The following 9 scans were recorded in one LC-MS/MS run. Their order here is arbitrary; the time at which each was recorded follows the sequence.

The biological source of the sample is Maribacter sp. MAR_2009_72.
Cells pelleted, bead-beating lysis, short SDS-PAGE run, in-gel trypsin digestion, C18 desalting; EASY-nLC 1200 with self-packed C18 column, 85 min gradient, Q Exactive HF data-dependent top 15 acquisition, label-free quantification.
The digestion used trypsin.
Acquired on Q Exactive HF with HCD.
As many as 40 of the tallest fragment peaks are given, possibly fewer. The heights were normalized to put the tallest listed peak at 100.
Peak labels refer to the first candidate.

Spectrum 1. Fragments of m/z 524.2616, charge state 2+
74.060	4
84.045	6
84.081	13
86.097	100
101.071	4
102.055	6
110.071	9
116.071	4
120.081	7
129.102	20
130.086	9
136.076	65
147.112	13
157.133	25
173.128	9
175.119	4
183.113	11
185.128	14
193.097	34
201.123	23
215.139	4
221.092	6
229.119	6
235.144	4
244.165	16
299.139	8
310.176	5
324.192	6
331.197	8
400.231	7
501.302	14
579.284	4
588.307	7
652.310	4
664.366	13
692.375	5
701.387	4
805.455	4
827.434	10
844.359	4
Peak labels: imm(L/I) = 86.097, imm(Y) = 136.076, a2 = 193.097, LS internal = 201.123, y1-H2O = 129.102, y2 = 244.165, y5 = 501.302, y6 = 664.366, y1 = 147.112, imm(K-NH3) = 84.081, LS-H2O internal = 183.113, y7 = 827.434, y1-NH3 = 130.086, LS-CO internal = 173.128, y3 = 331.197, b2 = 221.092
Interpretation: GYYYGLSPK, 99%
Eluted at 38.4 min

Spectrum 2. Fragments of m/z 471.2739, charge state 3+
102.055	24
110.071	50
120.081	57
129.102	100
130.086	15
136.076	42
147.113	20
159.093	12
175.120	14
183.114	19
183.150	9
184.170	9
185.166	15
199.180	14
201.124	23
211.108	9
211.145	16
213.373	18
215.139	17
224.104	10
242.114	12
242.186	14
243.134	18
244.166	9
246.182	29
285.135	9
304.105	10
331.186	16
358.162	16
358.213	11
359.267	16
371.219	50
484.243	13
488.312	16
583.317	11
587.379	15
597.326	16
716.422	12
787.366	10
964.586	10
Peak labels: y2 = 246.182, imm(E) = 102.055, b2 = 243.134, a2 = 215.139, y4 = 488.312, b6 = 597.326, y3 = 359.267, y5 = 587.379, y6 = 716.422
Interpretation: LELPSGVEVEIKV, 99%
Eluted at 74.8 min

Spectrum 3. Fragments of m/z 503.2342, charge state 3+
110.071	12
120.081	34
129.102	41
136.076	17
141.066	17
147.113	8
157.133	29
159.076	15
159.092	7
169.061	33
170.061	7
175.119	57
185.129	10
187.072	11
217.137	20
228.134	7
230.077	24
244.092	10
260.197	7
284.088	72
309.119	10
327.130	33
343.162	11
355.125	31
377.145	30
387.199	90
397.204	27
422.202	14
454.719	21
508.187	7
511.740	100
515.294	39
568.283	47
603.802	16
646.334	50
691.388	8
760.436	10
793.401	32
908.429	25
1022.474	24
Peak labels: y8^2 = 511.740, y3 = 387.199, b3-H2O = 284.088, y1 = 175.119, y5 = 646.334, y9^2 = 568.283, y4 = 515.294, imm(F) = 120.081, b2-H2O = 169.061, y6 = 793.401, b4-H2O = 355.125, NDF internal = 377.145, AI-CO internal = 157.133, y6^2 = 397.204, y7 = 908.429, y8 = 1022.474, ND internal = 230.077, y7^2 = 454.719, y10^2 = 603.802, a2 = 159.076, IND internal = 343.162, b2 = 187.072, GDA internal = 244.092, AI internal = 185.129, NDFM internal = 508.187, IN internal = 228.134
Interpretation: EGDAINDFMKPDR, 99%
Eluted at 48.0 min

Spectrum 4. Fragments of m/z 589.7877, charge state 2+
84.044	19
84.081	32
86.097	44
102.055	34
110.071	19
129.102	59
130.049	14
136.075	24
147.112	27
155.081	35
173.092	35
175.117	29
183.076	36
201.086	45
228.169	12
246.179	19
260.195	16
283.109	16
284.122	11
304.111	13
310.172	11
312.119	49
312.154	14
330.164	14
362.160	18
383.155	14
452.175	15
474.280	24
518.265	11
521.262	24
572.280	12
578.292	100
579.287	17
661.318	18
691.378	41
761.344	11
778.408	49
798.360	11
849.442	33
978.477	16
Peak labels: y5 = 578.292, y1-H2O = 129.102, b3-H2O = 312.119, y7 = 778.408, b2 = 201.086, imm(L/I) = 86.097, y6 = 691.378, b2-H2O = 183.076, GP internal = 155.081, a2 = 173.092, a1 = 102.055, y8 = 849.442, imm(K-NH3) = 84.081, y1 = 147.112, y4 = 521.262, imm(Y) = 136.075, imm(E-H2O) = 84.044, y9 = 978.477, b4-H2O = 383.155, y2 = 310.172
Interpretation: EAEASIGPNYK, 99%
Eluted at 27.9 min

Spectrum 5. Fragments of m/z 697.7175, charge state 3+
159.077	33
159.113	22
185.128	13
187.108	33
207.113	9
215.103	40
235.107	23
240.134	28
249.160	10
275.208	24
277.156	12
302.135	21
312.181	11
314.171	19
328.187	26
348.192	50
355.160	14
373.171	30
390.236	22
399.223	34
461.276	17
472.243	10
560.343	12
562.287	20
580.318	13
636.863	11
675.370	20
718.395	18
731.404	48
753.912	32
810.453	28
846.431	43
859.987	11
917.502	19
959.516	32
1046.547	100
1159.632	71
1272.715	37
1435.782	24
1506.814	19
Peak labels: y10 = 1046.547, y11 = 1159.632, IAY internal = 348.192, y7 = 731.404, y8 = 846.431, VD internal = 215.103, y12 = 1272.715, DVIA internal = 399.223, b2 = 159.077, y3-NH3^2 = 187.108, y14^2 = 753.912, y9 = 959.516, b4 = 373.171, y15^2 = 810.453, b3-H2O = 240.134, DVI internal = 328.187, y2 = 275.208, y13 = 1435.782, AY internal = 235.107, y3 = 390.236, SVD internal = 302.135, y14 = 1506.814, VDV internal = 314.171, y17^2 = 917.502, y13^2 = 718.395, IAYL internal = 461.276, b4-H2O = 355.160, IA internal = 185.128, y11^2 = 580.318, YL internal = 277.156, y5 = 560.343, y12^2 = 636.863, y16^2 = 859.987, YL-CO internal = 249.160, b5 = 472.243, AY-CO internal = 207.113
Interpretation: ASVDVIAYLLSLDGNAVDKK, 99%
Eluted at 80.0 min

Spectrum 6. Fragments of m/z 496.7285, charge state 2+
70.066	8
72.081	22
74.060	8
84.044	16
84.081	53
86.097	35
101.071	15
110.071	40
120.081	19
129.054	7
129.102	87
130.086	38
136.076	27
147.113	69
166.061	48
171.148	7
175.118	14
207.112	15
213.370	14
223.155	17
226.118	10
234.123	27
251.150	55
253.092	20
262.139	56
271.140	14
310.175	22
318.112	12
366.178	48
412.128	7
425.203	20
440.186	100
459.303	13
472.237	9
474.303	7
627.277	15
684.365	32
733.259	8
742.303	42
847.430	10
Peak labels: y7^2 = 440.186, y1-H2O = 129.102, y1 = 147.113, y2 = 262.139, b2 = 251.150, imm(K-NH3) = 84.081, b3 = 366.178, y6 = 742.303, imm(H) = 110.071, y1-NH3 = 130.086, imm(L/I) = 86.097, imm(Y) = 136.076, HD internal = 253.092, y3 = 425.203, a2 = 223.155, y5 = 627.277, DMA internal = 318.112
Interpretation: IHDMAYDK, 99%
Eluted at 18.4 min

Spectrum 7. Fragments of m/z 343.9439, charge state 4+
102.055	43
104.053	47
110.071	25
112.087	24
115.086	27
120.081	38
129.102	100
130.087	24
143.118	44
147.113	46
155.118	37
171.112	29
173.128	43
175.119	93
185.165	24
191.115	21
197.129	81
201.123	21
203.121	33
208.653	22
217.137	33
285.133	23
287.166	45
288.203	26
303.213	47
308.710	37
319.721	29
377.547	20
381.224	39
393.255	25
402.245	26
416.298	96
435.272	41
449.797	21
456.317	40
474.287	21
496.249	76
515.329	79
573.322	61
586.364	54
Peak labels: y3 = 416.298, y1 = 175.119, b4-H2O = 496.249, y2 = 303.213, a1 = 102.055, b3-H2O = 381.224, y5^2 = 308.710, imm(R-NH3) = 112.087, y3^2 = 208.653, b3-H2O^2 = 191.115, y9^3 = 377.547
Interpretation: ELRDENSLLKR, 99%
Eluted at 28.0 min

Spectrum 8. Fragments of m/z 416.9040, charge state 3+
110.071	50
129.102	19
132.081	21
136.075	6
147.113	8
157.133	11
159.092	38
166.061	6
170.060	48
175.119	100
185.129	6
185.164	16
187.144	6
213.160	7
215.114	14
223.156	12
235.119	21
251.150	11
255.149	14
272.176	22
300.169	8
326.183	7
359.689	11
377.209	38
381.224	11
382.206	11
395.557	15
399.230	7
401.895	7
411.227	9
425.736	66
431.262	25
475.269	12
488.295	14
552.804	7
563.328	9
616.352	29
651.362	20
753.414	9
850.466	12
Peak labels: y1 = 175.119, y7^2 = 425.736, imm(H) = 110.071, y6^2 = 377.209, imm(W) = 159.092, y5 = 616.352, a2 = 272.176, PH internal = 235.119, LV-CO internal = 185.164, y4 = 488.295, y7 = 850.466, y8^2 = 475.269, b3-H2O = 381.224, y6 = 753.414, prec-NH3^3 = 411.227, b2 = 300.169, LV internal = 213.160
Interpretation: WLVPHQANKR, 99%
Eluted at 19.7 min

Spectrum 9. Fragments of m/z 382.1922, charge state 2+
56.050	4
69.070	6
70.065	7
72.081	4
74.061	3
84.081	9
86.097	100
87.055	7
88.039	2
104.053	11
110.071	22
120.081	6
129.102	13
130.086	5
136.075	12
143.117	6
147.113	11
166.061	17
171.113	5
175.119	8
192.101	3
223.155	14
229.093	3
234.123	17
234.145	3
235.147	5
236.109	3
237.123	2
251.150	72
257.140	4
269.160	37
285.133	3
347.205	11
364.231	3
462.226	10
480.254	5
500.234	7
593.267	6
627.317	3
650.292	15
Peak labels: imm(L/I) = 86.097, y6 = 650.292, y3 = 347.205, imm(M) = 104.053, y4 = 462.226, y1 = 175.119, a2 = 143.117, y5 = 593.267, b2 = 171.113, imm(T) = 74.061, imm(D) = 88.039
Interpretation: IGMDTAR, 98%
Eluted at 22.1 min